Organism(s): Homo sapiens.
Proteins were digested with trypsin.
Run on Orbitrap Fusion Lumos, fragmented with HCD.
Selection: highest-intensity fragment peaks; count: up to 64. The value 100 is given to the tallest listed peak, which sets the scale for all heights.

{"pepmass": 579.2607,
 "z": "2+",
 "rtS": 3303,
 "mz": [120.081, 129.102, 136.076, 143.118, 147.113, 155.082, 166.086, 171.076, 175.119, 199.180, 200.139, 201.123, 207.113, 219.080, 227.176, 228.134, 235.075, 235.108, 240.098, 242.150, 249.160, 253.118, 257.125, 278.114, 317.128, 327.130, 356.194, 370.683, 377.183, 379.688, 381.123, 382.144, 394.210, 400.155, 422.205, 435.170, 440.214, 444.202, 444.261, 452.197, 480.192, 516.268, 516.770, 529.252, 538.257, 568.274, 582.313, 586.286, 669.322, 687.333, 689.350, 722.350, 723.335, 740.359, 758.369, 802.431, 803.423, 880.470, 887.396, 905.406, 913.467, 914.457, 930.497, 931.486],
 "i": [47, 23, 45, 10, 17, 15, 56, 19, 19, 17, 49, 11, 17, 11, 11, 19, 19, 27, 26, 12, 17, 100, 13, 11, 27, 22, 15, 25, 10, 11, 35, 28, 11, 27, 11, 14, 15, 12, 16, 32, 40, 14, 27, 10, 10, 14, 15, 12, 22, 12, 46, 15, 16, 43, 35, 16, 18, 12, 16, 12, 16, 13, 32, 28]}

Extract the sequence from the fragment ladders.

Precursor at m/z 579.2607 and 2+, hence neutral mass 1156.507 Da.

y ions read from the C-terminal end; the starting point is water plus a proton (19.018):
y1 166.086: +147.068 = F
y2 253.118: +87.032 = S
y3 400.155: +147.037 = M(+15.99)
Gap from the last y ion to MH+: 757.36 = a gap, left open

Reading from the N-terminal end, the b series starts at a proton (1.007):
b2 257.125: +256.118 = possibly Q + Q
b(n) 586.286: +329.161 = a gap, left open
b(n) 687.333: +101.047 = T
b(n) 758.369: +71.036 = A
b(n) 905.406: +147.037 = M(+15.99)
Subtracting water and the last b ion from MH+: 234.10 = a gap that could be A + Y, or F + S, or H + P

So far the sequence reads {256.118}{329.161}TAM[Oxidation]SF, with masses in place of the unread parts.

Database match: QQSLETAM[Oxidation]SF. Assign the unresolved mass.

QQ weighs 256.117, for the gap of 256.118.
SLE weighs 329.159, for the gap of 329.161.
Calculated mass 1156.507 Da; observed 1156.507 Da.

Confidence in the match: very strong
Explained peaks:
120.081  immonium F
166.086  y_1
235.108  y_2-H2O
240.098  b_2-NH3
253.118  y_2
257.125  b_2
327.130  b_3-NH3
382.144  y_3-H2O
400.155  y_3
440.214  b_4-NH3
568.274  b_5-H2O
586.286  b_5
669.322  b_6-H2O
687.333  b_6
740.359  b_7-H2O
758.369  b_7
887.396  b_8-H2O
905.406  b_8